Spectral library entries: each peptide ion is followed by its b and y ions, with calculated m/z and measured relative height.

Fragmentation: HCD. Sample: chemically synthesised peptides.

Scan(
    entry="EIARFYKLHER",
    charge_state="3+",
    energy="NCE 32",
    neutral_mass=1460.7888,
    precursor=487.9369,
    mz_array=np.array([175.119, 221.114, 243.134, 277.656, 304.162, 341.703, 441.220, 470.272, 496.769, 511.295, 554.305, 574.820, 579.825, 610.338, 617.341, 644.346, 666.880, 682.399, 780.404, 845.463, 908.499]),
    intensity_array=np.array([69, 38, 5, 22, 20, 8, 97, 8, 5, 16, 85, 5, 9, 100, 13, 4, 22, 19, 73, 7, 21]),
    ion=["y1", "y3(2+)", "b2", "y4(2+)", "y2", "y5(2+)", "y3", "b4", "y7(2+)", "b8(2+)", "y4", "y8(2+)", "b9(2+)", "y9(2+)", "b5", "b10(2+)", "y10(2+)", "y5", "b6", "y6", "b7"]
)

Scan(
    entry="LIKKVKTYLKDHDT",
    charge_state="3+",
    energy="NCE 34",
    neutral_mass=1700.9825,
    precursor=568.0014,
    mz_array=np.array([120.066, 227.175, 235.092, 242.186, 355.270, 355.768, 364.682, 372.151, 406.292, 446.214, 483.365, 487.178, 487.823, 496.738, 544.366, 560.785, 582.434, 610.320, 674.367, 710.529, 728.357, 734.456, 738.414, 791.969, 794.956, 811.576, 891.421, 974.640, 992.468, 1120.563, 1219.632, 1347.727]),
    intensity_array=np.array([19, 31, 20, 16, 2, 14, 3, 43, 7, 8, 8, 30, 8, 7, 4, 12, 18, 15, 55, 4, 32, 13, 100, 3, 19, 2, 27, 3, 29, 19, 14, 4]),
    ion=["y1", "b2", "y2", "b4(2+)", "b3", "b6(2+)", "y6(2+)", "y3", "b7(2+)", "y7(2+)", "b4", "y4", "b8(2+)", "y8(2+)", "b9(2+)", "y9(2+)", "b5", "y10(2+)", "y11(2+)", "b6", "y6", "b12(2+)", "y12(2+)", "b13(2+)", "y13(2+)", "b7", "y7", "b8", "y8", "y9", "y10", "y11"]
)

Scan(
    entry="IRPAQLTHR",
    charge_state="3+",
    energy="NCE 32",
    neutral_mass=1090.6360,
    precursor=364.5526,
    mz_array=np.array([156.593, 175.119, 207.116, 219.645, 263.658, 270.192, 283.674, 312.178, 340.216, 367.245, 411.733, 413.226, 438.282, 489.783, 526.310, 566.341, 654.368, 679.425, 725.405, 780.473]),
    intensity_array=np.array([13, 63, 11, 4, 3, 34, 12, 48, 1, 2, 2, 100, 56, 8, 46, 63, 5, 5, 3, 1]),
    ion=["y2(2+)", "y1", "y3(2+)", "b4(2+)", "y4(2+)", "b2", "b5(2+)", "y2", "b6(2+)", "b3", "y7(2+)", "y3", "b4", "y8(2+)", "y4", "b5", "y5", "b6", "y6", "b7"]
)

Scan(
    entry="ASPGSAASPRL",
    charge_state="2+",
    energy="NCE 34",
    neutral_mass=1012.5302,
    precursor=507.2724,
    mz_array=np.array([132.102, 159.076, 256.129, 272.166, 288.203, 313.151, 351.201, 385.256, 400.183, 428.238, 471.220, 471.754, 472.288, 543.325, 614.362, 701.394, 758.416, 855.468, 942.500]),
    intensity_array=np.array([1, 6, 1, 1, 1, 8, 1, 7, 1, 100, 2, 4, 17, 29, 19, 29, 52, 16, 1]),
    ion=["y1", "b2", "b3", "y5(2+)", "y2", "b4", "y7(2+)", "y3", "b5", "y9(2+)", "b6", "y10(2+)", "y4", "y5", "y6", "y7", "y8", "y9", "y10"]
)

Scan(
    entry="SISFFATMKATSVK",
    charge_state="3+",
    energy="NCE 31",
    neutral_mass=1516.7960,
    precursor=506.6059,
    mz_array=np.array([147.113, 201.123, 246.181, 288.155, 317.200, 333.213, 382.720, 433.244, 434.261, 468.763, 505.298, 542.297, 615.831, 633.393, 659.347, 715.889, 764.433, 865.481, 885.417, 936.518, 1083.587]),
    intensity_array=np.array([14, 27, 4, 3, 1, 3, 1, 6, 4, 13, 10, 47, 15, 10, 100, 1, 12, 23, 1, 23, 17]),
    ion=["y1", "b2", "y2", "b3", "y6(2+)", "y3", "y7(2+)", "y8(2+)", "y4", "y9(2+)", "y5", "y10(2+)", "y11(2+)", "y6", "y12(2+)", "y13(2+)", "y7", "y8", "b8", "y9", "y10"]
)